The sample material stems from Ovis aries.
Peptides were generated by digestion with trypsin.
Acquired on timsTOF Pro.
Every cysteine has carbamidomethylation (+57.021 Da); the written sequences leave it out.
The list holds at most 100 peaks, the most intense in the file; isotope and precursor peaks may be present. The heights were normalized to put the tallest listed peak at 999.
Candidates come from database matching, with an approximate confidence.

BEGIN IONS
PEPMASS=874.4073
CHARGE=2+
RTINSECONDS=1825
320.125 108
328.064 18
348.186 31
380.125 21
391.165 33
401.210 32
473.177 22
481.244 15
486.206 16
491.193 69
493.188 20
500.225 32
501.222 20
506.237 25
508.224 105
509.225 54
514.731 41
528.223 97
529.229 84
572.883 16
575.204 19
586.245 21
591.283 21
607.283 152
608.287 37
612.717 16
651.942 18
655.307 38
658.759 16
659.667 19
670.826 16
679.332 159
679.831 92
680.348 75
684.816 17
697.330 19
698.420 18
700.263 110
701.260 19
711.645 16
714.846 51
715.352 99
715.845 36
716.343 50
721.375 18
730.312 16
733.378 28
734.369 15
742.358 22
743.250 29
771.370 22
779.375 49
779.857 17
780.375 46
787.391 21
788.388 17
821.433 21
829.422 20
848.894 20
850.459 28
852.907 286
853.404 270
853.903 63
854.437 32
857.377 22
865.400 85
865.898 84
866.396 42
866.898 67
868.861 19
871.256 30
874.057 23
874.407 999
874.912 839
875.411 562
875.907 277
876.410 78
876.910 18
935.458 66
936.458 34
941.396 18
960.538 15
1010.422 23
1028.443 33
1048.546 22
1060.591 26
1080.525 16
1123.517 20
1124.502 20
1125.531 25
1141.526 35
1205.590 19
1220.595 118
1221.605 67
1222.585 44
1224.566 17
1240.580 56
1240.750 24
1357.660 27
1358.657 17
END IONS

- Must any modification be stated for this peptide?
  Yes, it carries carbamylation on the N-terminus.

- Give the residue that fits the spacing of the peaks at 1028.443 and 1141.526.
  Observed 113.083, residue mass 113.084, matched to leucine or isoleucine (L/I).

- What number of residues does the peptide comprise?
  It contains 15 residues.

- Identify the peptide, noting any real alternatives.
  1. (carb)-FEAHGDINTIVCNSK (probable)

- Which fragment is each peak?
  m/z 348.186: y3
m/z 508.224: y4
m/z 607.283: y5
m/z 821.433: y7
m/z 935.458: y8
m/z 1048.546: y9
m/z 1220.595: y11
m/z 1357.660: y12
m/z 679.332: y12++
m/z 714.846: y13++
m/z 779.375: y14++
m/z 320.125: b2
m/z 391.165: b3
m/z 528.223: b4
m/z 700.263: b6
m/z 1028.443: b9
m/z 514.731: b9++
m/z 1141.526: b10
m/z 1240.580: b11
m/z 491.193: y4-NH3
m/z 670.826: y12-NH3++
m/z 1010.422: b9-H2O
m/z 1123.517: b10-H2O
m/z 1124.502: b10-NH3
m/z 1222.585: b11-H2O
m/z 500.225: a4
m/z 865.400: p-H2O++
m/z 874.407: p++
m/z 509.225: y4 M+1
m/z 608.287: y5 M+1
m/z 679.831: y12++ M+1
m/z 701.260: b6 M+1
m/z 865.898: p-H2O++ M+1
m/z 866.396: p-H2O++ M+2
m/z 866.898: p-H2O++ M+3
m/z 874.912: p++ M+1
m/z 875.411: p++ M+2
m/z 875.907: p++ M+3
m/z 936.458: y8 M+1
m/z 1221.605: y11 M+1
m/z 1358.657: y12 M+1

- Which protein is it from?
  Galectin (JEQ12_015116, A0A836ABE0), residues 153 to 167; the same sequence is also encoded elsewhere (other genes: 2).

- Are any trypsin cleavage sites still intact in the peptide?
  The peptide contains none.

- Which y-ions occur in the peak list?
  y3, y4, y5, y7, y8, y9, y11, y12, y13 and y14.

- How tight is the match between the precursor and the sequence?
  Taking 874.4070 as the calculated m/z, the error equals +0.3 ppm.